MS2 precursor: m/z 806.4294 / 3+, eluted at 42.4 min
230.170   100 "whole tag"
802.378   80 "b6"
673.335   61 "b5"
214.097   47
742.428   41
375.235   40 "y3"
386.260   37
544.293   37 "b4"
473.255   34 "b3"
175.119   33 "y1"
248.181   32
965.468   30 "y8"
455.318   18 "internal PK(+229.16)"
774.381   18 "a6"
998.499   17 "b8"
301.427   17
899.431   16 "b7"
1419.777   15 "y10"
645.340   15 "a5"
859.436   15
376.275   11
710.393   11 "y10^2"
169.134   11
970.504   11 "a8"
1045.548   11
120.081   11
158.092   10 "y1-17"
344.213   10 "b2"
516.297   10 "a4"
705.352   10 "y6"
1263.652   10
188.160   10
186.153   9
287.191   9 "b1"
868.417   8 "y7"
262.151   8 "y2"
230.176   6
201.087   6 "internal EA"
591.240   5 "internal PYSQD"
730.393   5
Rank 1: (+229.16)-GGEAEEPVPK(+229.16)PYSQDLSR - very high, 99%
Calculated monoisotopic mass: 2416.2640 Da
Precursor mass error: +1.0 ppm
Matched intensity: 69%
Bonds covered: 14 of 17
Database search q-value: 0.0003
Protein: Protein bassoon (Bsn, O88737)

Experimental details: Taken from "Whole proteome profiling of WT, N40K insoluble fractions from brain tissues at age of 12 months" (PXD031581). Sample from Mus musculus. The enzyme used for digestion was trypsin. Acquisition details: instrument Q Exactive HF, fragmentation HCD.